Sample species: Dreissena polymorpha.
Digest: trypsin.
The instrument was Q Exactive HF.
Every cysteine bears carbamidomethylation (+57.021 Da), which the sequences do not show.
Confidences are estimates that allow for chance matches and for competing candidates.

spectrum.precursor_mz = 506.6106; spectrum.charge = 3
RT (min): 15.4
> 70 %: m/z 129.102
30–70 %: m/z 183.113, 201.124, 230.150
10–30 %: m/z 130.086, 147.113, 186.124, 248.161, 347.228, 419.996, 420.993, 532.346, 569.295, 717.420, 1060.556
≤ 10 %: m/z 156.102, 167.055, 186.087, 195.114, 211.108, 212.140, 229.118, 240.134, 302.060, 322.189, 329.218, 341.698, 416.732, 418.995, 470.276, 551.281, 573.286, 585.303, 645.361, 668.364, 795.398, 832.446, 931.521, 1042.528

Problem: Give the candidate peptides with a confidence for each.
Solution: EVTKEVDGQGKVTK [very high]

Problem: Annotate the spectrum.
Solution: 147.113 y1+, 248.161 y2+, 347.228 y3+, 532.346 y5+, 717.420 y7+, 832.446 y8+, 416.732 y8++, 931.521 y9+, 1060.556 y10+, 645.361 y12++, 229.118 b2+, 129.102 y1-H2O+, 130.086 y1-NH3+, 230.150 y2-H2O+, 329.218 y3-H2O+, 322.189 y6-NH3++, 211.108 b2-H2O+, 569.295 b5-H2O+, 668.364 b6-H2O+, 201.124 a2+, 186.087 int(GQ), 186.124 int(GK)

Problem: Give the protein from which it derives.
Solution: Elongation factor 1-alpha (DPMN_070061, A0A9D3Z4Q3), residues 440 to 453; it is shared, with other genes numbering 1.

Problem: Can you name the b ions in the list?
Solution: b2.

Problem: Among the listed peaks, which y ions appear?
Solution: y1, y2, y3, y5, y7, y8, y9, y10 and y12.